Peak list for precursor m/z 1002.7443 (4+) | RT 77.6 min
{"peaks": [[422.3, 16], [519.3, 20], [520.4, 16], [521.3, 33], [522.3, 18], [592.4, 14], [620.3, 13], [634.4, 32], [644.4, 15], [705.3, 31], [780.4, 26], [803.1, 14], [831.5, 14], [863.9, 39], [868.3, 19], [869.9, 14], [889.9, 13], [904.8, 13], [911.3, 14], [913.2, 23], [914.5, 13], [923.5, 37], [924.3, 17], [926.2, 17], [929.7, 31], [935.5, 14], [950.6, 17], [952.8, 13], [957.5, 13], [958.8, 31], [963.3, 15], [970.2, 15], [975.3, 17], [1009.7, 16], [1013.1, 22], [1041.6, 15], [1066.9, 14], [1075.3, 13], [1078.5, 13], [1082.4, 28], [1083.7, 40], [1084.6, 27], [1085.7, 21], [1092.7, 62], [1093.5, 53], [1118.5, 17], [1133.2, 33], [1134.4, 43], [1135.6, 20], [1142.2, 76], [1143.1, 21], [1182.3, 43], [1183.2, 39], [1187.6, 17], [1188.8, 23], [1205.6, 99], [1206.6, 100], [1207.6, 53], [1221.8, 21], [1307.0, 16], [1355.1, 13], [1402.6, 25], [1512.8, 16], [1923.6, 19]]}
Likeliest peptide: EILTQVFGM[+15.9949]VAPPLNVVC[+57.0215]GPSGPTTTGWVDYADATTAR
Confidence: high, 90%
Chemical formula: C177H275N45O57S2 | Calculated monoisotopic mass: 4006.9445 Da | Error: +0.9 ppm | Matched intensity: 35% | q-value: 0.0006 | Source protein: RRM domain-containing protein (TCDM_04393, V5BL51) | Taxon: Trypanosoma cruzi | Neutral mass: 4006.948 Da
What each peak is:
- 519.3: y5
- 634.4: y6
- 705.3: y7
- 831.5: b7
- 863.9: y16^2+ or b16^2+
- 868.3: y8
- 935.5: y18^2+
- 1082.4: y10
- 1092.7: y21^2+
- 1133.2: b22-H2O^2+ or y22-H2O^2+
- 1134.4: b10
- 1135.6: b10 iso1
- 1142.2: b22^2+ or y22^2+
- 1187.6: b11-H2O
- 1205.6: b11
- 1402.6: y27^2+
- 1512.8: b14

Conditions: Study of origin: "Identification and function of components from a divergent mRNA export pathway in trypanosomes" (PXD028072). This sample is of Trypanosoma cruzi Dm28c origin. Protein digestion was performed with trypsin. Instrument used: LTQ Orbitrap XL ETD. Fragment m/z values are accurate only to about 0.5.